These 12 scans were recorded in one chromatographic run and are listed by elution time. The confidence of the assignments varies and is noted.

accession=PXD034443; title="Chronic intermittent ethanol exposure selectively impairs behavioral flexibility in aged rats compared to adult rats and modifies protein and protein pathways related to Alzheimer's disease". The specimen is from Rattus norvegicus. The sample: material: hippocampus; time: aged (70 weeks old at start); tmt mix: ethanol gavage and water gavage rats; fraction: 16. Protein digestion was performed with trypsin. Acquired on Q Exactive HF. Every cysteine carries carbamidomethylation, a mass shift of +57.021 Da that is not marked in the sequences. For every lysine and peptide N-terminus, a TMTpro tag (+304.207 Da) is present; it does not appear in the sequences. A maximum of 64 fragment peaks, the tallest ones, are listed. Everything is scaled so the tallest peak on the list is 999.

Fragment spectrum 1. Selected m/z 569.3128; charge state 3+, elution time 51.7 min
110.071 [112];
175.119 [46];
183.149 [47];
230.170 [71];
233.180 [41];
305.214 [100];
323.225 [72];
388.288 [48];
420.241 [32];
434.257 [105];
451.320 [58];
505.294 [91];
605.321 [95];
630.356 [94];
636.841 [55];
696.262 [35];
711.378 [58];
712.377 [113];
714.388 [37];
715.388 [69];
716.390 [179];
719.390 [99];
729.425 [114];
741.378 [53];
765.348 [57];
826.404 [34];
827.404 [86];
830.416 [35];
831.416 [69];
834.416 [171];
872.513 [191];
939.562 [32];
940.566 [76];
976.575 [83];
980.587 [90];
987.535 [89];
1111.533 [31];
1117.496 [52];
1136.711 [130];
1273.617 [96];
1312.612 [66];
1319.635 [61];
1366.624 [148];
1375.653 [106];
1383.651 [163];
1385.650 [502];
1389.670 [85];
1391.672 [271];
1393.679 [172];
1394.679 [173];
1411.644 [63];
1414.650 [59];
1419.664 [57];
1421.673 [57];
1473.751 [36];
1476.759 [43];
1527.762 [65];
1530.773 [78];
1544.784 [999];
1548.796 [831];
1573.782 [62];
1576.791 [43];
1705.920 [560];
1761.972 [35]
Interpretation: no confident match

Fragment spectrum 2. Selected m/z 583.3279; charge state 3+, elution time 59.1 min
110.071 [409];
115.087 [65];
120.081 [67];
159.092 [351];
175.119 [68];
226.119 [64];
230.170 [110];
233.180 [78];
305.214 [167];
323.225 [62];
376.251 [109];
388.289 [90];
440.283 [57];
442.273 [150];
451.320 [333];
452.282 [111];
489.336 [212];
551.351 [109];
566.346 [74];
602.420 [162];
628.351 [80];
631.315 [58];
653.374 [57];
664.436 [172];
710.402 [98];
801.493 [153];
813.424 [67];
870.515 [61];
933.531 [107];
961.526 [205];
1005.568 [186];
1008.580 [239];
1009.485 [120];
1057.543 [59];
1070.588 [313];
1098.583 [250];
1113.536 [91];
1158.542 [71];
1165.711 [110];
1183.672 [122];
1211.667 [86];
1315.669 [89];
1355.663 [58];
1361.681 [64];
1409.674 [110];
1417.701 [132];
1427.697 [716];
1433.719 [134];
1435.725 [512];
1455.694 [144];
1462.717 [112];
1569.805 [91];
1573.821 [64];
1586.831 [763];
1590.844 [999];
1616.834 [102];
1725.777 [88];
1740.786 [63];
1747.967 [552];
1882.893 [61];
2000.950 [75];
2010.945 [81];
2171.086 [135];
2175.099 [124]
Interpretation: not identified

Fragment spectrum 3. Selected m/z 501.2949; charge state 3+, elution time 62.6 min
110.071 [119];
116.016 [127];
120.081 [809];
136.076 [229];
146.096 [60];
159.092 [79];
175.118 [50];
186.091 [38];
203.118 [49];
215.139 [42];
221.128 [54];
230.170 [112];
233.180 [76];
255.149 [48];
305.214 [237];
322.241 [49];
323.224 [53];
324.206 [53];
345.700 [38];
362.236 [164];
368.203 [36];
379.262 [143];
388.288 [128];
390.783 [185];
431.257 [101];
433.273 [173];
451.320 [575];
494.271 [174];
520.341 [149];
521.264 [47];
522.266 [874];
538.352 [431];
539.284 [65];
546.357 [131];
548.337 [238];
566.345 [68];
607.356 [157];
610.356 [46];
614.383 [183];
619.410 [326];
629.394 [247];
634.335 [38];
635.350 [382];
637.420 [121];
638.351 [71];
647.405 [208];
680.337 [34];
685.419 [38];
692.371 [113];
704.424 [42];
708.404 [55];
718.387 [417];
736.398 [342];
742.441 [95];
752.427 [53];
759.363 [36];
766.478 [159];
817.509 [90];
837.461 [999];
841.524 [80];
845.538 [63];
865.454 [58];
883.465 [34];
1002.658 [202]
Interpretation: GCLTFVS(-18.01)K
Confidence: 30%
Competing matches: GCLT(-18.01)FVSK (prob. 5%)
Labelled peaks (first sequence): 120.081 (Imm-F), 215.139 (internal LT), 305.214 (tag ion), 362.236 (b1), 451.320 (y1), 494.271 (a2), 520.341 (y2), 522.266 (b2), 607.356 (a3), 619.410 (y3), 635.350 (b3), 708.404 (a4), 718.387 (b4-H2O), 736.398 (b4), 766.478 (y4), 865.454 (b5-H2O), 883.465 (b5)

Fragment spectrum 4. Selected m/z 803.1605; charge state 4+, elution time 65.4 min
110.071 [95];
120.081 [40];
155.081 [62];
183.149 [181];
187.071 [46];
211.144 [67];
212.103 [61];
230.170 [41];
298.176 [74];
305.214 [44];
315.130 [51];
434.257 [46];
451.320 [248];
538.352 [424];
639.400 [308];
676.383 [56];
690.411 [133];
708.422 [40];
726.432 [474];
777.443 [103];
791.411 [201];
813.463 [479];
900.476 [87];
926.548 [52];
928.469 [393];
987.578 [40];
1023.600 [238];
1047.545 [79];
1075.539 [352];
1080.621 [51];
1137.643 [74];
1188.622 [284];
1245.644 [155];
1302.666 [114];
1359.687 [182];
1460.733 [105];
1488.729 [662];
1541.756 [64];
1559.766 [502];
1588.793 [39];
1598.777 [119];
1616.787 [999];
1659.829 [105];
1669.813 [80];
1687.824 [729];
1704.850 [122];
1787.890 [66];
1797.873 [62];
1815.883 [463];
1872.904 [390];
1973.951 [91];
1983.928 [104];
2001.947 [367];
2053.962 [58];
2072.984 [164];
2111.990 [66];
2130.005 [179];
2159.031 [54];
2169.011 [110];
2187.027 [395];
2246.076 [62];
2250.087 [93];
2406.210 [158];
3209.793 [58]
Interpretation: ELEN(+0.98)HFLGGGEAGAQGEAGGPLSSTSK
Confidence: 99%
Labelled peaks: 110.071 (Imm-H), 120.081 (Imm-F), 155.081 (internal GP), 183.149 (internal PL-CO), 187.071 (internal GE), 211.144 (internal PL), 212.103 (internal GGP), 298.176 (internal PLS), 305.214 (tag ion), 315.130 (internal QGE), 434.257 (b1), 451.320 (y1), 538.352 (y2), 639.400 (y3), 676.383 (b3), 708.422 (y4-H2O), 726.432 (y4), 791.411 (b4), 813.463 (y5), 900.476 (a5), 926.548 (y6), 928.469 (b5), 1023.600 (y7), 1047.545 (a6), 1075.539 (b6), 1080.621 (y8), 1137.643 (y9), 1188.622 (b7), 1245.644 (b8), 1302.666 (b9), 1359.687 (b10), 1460.733 (a11), 1488.729 (b11), 1541.756 (b12-H2O), 1559.766 (b12), 1588.793 (a13), 1598.777 (b13-H2O), 1616.787 (b13), 1659.829 (a14), 1669.813 (b14-H2O), 1687.824 (b14), 1787.890 (a15), 1797.873 (b15-H2O), 1815.883 (b15), 1872.904 (b16), 1973.951 (a17), 1983.928 (b17-H2O), 2001.947 (b17), 2072.984 (b18), 2111.990 (b19-H2O), 2130.005 (b19), 2159.031 (a20), 2169.011 (b20-H2O), 2187.027 (b20)

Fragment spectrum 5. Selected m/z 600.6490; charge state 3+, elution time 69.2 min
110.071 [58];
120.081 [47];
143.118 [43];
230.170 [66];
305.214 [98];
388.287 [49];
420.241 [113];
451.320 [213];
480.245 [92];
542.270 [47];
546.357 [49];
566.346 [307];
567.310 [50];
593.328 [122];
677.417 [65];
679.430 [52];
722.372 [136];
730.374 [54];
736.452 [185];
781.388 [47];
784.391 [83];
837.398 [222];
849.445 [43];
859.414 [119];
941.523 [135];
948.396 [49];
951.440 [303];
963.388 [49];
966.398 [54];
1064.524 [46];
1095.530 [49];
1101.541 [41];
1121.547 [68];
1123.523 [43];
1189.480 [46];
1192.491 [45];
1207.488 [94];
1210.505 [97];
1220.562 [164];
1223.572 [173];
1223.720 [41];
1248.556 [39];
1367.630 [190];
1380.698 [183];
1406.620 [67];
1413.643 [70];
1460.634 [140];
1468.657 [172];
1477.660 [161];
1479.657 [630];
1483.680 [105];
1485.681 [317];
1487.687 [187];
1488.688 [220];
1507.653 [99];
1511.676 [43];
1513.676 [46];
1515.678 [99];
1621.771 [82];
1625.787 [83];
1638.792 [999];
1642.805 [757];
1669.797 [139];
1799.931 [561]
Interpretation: DFYELEPEK with a sodium ion in place of a proton (+21.982 Da); the site is not settled
Confidence: 40%
Labelled peaks: 120.081 (Imm-F), 305.214 (tag ion), 420.241 (b1), 451.320 (y1), 567.310 (b2), 677.417 (y3), 730.374 (b3), 859.414 (b4), 941.523 (y5), 1095.530 (a6), 1123.523 (b6), 1380.698 (y8), 1799.931 (prec)

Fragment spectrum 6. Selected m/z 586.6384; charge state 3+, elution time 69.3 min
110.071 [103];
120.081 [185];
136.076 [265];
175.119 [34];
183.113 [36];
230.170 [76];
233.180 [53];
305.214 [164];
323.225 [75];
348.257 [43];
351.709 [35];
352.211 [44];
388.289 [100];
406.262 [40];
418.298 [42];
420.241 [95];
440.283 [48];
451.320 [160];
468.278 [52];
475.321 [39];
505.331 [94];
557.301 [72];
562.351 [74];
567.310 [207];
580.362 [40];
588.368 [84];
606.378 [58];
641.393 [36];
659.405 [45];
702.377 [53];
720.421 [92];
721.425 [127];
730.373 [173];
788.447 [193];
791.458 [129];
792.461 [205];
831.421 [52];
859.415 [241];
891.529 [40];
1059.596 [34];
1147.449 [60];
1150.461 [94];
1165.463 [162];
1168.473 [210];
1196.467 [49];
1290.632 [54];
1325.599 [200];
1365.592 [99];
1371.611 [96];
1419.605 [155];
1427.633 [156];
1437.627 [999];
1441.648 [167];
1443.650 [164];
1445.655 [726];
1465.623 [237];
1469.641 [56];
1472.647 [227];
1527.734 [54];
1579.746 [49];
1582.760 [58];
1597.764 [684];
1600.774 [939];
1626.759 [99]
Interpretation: no peptide assigned

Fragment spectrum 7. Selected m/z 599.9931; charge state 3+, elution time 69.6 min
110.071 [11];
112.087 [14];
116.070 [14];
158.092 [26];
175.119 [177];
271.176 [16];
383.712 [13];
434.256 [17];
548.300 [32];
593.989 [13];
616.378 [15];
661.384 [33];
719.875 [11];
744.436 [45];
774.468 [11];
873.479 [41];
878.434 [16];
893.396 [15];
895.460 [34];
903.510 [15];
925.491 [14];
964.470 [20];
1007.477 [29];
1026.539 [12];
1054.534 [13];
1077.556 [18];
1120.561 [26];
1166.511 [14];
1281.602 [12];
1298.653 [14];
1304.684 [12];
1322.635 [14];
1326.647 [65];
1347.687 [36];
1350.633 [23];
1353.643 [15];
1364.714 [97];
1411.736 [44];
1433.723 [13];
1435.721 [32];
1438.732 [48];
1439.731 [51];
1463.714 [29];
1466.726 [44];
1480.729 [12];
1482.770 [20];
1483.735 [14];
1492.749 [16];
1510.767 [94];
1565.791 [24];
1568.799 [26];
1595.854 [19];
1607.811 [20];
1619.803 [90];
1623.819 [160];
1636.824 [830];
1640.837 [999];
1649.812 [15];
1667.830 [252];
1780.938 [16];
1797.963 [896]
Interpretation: ENLLEEQGSIALR + a sodium ion in place of a proton (+21.982 Da) (site open)
Confidence: 90%
Labelled peaks: 112.087 (Imm-R-NH3), 158.092 (y1-NH3), 175.119 (y1), 271.176 (y2-NH3), 434.256 (b1), 548.300 (b2), 593.989 (prec-H2O³⁺), 616.378 (y6), 661.384 (b3), 744.436 (y7), 774.468 (b4), 873.479 (y8), 925.491 (b5), 1007.477 (y9-NH3), 1026.539 (a6), 1054.534 (b6), 1120.561 (y10-NH3), 1298.653 (a9), 1326.647 (b9), 1347.687 (y12-NH3), 1364.714 (y12), 1411.736 (a10), 1439.731 (b10), 1482.770 (a11), 1492.749 (b11-H2O), 1510.767 (b11), 1797.963 (prec)

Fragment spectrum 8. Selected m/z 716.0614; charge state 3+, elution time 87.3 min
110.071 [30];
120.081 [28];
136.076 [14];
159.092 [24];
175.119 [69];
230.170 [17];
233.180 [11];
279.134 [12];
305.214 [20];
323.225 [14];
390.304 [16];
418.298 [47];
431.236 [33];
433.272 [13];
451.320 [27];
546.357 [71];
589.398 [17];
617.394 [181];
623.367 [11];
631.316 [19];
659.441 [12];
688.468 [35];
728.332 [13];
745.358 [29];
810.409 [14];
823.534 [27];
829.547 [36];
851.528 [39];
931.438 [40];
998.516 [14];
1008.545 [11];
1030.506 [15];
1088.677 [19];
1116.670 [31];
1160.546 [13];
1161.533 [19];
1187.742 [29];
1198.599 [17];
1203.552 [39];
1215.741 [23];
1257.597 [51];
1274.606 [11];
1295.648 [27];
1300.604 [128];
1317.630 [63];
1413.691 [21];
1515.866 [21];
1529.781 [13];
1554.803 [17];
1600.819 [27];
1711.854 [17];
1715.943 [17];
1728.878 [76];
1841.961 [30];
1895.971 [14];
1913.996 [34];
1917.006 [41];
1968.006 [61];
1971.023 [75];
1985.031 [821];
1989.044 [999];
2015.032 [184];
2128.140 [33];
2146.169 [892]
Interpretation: not identified

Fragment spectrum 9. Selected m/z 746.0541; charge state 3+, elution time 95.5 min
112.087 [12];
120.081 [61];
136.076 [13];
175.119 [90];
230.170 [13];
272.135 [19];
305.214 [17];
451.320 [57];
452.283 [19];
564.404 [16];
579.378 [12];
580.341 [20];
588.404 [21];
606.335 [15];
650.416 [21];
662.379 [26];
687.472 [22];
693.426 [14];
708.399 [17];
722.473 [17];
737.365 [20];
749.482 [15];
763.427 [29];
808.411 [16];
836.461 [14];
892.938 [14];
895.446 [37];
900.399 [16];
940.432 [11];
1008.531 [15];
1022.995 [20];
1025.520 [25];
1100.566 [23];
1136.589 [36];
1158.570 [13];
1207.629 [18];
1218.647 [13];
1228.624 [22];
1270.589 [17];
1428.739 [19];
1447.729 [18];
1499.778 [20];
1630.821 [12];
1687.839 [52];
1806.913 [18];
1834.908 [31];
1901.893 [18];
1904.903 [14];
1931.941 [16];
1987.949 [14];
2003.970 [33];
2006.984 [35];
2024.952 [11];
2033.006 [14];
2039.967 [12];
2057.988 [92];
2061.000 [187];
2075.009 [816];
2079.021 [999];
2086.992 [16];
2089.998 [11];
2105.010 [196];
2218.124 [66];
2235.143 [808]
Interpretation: FQQQLEQLSAMGFLNR + a sodium ion in place of a proton (+21.982 Da) (site open)
Confidence: 40%
Labelled peaks: 112.087 (Imm-R-NH3), 120.081 (Imm-F), 175.119 (y1), 272.135 (y2-NH3), 305.214 (tag ion), 452.283 (b1), 580.341 (b2), 606.335 (y5), 708.399 (b3), 808.411 (y7), 836.461 (b4), 892.938 (y15²⁺), 895.446 (y8), 1008.531 (y9), 1100.566 (b6), 1136.589 (y10), 1228.624 (b7), 1270.589 (y11-NH3), 1428.739 (b9), 1499.778 (b10), 1630.821 (b11), 1687.839 (b12), 1806.913 (a13), 1834.908 (b13)

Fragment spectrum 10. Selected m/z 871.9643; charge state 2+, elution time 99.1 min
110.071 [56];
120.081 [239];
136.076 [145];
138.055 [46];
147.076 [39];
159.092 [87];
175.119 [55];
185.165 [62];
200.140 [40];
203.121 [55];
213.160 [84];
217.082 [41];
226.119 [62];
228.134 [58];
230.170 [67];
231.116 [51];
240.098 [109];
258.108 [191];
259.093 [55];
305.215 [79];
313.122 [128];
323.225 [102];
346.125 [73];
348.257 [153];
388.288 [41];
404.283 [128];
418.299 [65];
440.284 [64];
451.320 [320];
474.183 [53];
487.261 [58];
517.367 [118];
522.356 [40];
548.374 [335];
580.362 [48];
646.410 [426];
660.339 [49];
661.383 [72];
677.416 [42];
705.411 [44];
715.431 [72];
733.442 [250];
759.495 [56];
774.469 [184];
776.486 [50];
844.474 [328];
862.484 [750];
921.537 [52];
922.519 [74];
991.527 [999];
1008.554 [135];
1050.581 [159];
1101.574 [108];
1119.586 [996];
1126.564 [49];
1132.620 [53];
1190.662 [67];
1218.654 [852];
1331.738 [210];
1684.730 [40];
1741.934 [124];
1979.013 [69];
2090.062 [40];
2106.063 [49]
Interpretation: VLESEEQVLVMY
Confidence: 99%
Labelled peaks: 136.076 (Imm-Y), 185.165 (internal VL-CO), 200.140 (internal QV-CO), 203.121 (internal VM-CO), 213.160 (internal VL), 217.082 (internal ES), 228.134 (internal QV), 231.116 (internal VM), 240.098 (internal EQ-H2O), 258.108 (internal EQ), 259.093 (internal EE), 305.215 (tag ion), 313.122 (y2), 346.125 (internal ESE), 404.283 (b1), 440.284 (internal QVLV), 474.183 (internal SEEQ), 517.367 (b2), 646.410 (b3), 715.431 (b4-H2O), 733.442 (b4), 844.474 (b5-H2O), 862.484 (b5), 991.527 (b6), 1101.574 (b7-H2O), 1119.586 (b7), 1190.662 (a8), 1218.654 (b8), 1331.738 (b9)

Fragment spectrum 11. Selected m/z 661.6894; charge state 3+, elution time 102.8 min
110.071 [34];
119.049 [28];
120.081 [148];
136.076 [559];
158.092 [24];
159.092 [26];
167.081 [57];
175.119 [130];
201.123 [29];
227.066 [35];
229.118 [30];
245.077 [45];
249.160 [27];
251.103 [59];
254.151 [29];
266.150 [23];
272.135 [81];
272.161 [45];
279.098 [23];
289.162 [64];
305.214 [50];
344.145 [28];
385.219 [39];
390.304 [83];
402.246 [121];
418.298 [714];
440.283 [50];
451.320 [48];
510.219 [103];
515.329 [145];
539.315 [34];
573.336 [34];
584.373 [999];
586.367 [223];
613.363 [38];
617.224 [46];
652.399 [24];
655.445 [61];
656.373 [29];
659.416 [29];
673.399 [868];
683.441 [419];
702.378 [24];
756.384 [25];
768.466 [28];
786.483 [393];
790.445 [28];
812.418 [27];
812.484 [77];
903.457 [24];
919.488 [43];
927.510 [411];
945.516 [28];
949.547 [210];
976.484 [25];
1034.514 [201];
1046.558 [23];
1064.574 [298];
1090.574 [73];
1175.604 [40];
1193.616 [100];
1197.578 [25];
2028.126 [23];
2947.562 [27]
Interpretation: LP(+15.99)CVEDYLSAILNR
Confidence: 75%
Labelled peaks: 136.076 (Imm-Y), 158.092 (y1-NH3), 175.119 (y1), 201.123 (internal LS), 227.066 (internal ED-H2O), 229.118 (internal VE), 245.077 (internal ED), 251.103 (internal DY-CO), 254.151 (internal LSA-H2O), 272.135 (y2-NH3), 272.161 (internal LSA), 279.098 (internal DY), 289.162 (y2), 305.214 (tag ion), 344.145 (internal VED), 385.219 (y3-NH3), 390.304 (a1), 402.246 (y3), 418.298 (b1), 515.329 (y4), 586.367 (y5), 617.224 (internal P(+15.99)CVED), 656.373 (y6-NH3), 673.399 (y6), 768.466 (y7-H2O), 786.483 (y7), 790.445 (b4), 919.488 (b5), 949.547 (y8), 1034.514 (b6), 1046.558 (y9-H2O), 1064.574 (y9), 1175.604 (y10-H2O), 1193.616 (y10), 1197.578 (b7)

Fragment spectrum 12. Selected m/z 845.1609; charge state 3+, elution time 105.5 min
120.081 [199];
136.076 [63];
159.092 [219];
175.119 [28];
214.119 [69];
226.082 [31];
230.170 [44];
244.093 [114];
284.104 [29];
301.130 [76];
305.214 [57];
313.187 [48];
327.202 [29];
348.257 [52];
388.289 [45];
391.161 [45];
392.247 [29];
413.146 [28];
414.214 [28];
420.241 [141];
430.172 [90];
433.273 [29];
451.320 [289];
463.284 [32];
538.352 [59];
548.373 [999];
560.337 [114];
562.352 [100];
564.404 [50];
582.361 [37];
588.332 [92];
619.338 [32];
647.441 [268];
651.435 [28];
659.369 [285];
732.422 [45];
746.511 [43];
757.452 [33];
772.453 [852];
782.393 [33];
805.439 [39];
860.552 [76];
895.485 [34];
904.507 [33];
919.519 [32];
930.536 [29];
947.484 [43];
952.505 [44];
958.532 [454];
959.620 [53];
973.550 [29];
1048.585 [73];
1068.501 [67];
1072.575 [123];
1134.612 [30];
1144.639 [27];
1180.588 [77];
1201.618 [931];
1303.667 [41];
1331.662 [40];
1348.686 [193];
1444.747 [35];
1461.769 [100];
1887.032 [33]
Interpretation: DPAALWNQ(+0.98)FLIVNVVPK
Confidence: 95%
Labelled peaks: 120.081 (Imm-F), 159.092 (Imm-W), 214.119 (internal VN), 244.093 (internal NQ(+0.98)), 301.130 (internal WN), 305.214 (tag ion), 313.187 (internal VNV), 327.202 (internal IVN), 391.161 (internal NQ(+0.98)F), 392.247 (a1), 414.214 (internal LWN), 420.241 (b1), 430.172 (internal WNQ(+0.98)), 451.320 (y1), 548.373 (y2), 560.337 (a3), 588.332 (b3), 647.441 (y3), 659.369 (b4), 746.511 (y4), 772.453 (b5), 860.552 (y5), 930.536 (a6), 958.532 (b6), 959.620 (y6), 1072.575 (b7), 1201.618 (b8), 1331.662 (b9-NH3), 1348.686 (b9), 1444.747 (b10-NH3), 1461.769 (b10), 1887.032 (b14)